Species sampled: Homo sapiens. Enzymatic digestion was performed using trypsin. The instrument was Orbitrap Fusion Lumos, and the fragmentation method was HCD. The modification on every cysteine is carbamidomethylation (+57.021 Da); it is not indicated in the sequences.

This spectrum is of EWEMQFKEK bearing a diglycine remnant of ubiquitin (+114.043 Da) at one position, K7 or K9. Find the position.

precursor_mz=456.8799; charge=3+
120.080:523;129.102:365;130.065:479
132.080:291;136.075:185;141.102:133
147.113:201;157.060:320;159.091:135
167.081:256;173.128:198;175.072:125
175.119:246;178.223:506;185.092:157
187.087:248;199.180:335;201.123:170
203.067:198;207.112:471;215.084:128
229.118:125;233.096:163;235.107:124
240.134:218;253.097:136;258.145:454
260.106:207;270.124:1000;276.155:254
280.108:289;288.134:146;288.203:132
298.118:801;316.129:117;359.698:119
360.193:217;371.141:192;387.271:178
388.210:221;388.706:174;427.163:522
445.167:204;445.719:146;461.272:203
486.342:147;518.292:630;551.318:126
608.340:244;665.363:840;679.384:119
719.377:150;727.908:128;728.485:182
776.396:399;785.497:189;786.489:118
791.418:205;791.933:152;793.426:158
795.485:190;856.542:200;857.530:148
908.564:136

y1 at 147.113 and y2 at 276.155: consistent with K7, not with K9. site: K7 | peptide: EWEMQFK(+114.04)EK.

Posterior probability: 99%
Identified fragments: 665.363: y4 | 298.118: b2-H2O | 518.292: y3 | 120.080: Imm-F | 427.163: b3-H2O | 258.145: y2-H2O | 776.396: y5-NH3 | 129.102: y1-H2O | 276.155: y2 | 388.210: y5-H2O²⁺ | 445.167: b3 | 147.113: y1 | 388.706: y5-NH3²⁺ | 793.426: y5 | 288.134: a2 | 159.091: Imm-W | 316.129: b2